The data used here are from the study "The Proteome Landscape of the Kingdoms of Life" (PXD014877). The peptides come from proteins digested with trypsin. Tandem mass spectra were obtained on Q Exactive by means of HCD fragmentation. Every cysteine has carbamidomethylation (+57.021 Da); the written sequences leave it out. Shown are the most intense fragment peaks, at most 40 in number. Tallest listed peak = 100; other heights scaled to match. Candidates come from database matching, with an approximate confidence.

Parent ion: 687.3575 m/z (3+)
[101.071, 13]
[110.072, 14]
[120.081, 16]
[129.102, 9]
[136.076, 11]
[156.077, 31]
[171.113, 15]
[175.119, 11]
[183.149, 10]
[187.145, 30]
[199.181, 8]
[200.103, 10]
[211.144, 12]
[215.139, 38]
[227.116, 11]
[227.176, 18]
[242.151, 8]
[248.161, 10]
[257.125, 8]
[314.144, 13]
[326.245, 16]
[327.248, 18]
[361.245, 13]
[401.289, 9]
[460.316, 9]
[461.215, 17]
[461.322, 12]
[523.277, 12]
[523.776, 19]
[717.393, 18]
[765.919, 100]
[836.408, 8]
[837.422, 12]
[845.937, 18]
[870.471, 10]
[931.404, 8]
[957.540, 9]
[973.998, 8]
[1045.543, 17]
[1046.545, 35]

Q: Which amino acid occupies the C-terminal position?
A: R = arginine.

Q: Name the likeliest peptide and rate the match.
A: IGAQCPPELHEQALDLLR
Match probability: 0.99
Other contenders: n/a

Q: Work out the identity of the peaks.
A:
* 101.071 = imm(Q)
* 110.072 = imm(H)
* 171.113 = b2
* 175.119 = y1
* 242.151 = b3
* 257.125 = int GAQ
* 401.289 = y3
* 717.393 = y12(2+)
* 765.919 = y13(2+)
* 837.422 = y14-17(2+)
* 845.937 = y14(2+)
* 957.540 = y8
* 973.998 = y17(2+)

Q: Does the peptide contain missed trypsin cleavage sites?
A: None.

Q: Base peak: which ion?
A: Peak m/z 765.919 -> y13(2+): the last 13 residues (PPELHEQALDLLR), charge 2+.